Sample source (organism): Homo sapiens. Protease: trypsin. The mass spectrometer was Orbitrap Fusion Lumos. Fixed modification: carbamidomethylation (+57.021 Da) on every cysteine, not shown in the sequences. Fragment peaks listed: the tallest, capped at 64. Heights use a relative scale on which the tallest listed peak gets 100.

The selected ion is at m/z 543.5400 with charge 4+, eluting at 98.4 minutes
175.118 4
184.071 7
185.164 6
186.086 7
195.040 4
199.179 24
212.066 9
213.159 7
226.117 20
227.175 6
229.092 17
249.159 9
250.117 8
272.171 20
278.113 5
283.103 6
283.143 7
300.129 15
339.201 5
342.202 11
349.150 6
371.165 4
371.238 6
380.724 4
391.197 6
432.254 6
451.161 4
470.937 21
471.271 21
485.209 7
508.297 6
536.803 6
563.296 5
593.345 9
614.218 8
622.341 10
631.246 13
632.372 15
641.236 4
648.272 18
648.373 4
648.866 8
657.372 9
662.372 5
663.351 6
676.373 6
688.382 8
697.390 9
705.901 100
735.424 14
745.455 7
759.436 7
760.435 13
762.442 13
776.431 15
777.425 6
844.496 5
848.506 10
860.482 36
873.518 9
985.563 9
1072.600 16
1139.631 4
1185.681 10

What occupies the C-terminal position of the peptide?
Arginine, written R.

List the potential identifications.
NNAANYLPQISHLLNHVPR (confidence 0.99)

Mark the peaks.
y12^2 705.901
int(LL-CO) 199.179
y12^3 isotope 471.271
y12^3 470.937
y2 272.171
int(PQ) 226.117
b6 648.272
b2 229.092
y9 1072.600
b3 300.129
y6 735.424
y13^2 762.442
b6-NH3 631.246
y5 622.341
y10 1185.681
y7 848.506
y11^2 657.372
y12-NH3^2 697.390
y10^2 593.345
b2-NH3 212.066
y8 985.563
int(NY-CO) 250.117
y11-NH3^2 648.866
int(NA) 186.086
b5 485.209
int(ANY) 349.150
b3-NH3 283.103
int(PQISHL) 676.373
y9^2 536.803
int(LL) 227.175
int(NYL) 391.197
y4 508.297
y3 371.238
int(LPQ) 339.201
int(NY) 278.113
b4 371.165
y1 175.118
y11-H2O^2 648.373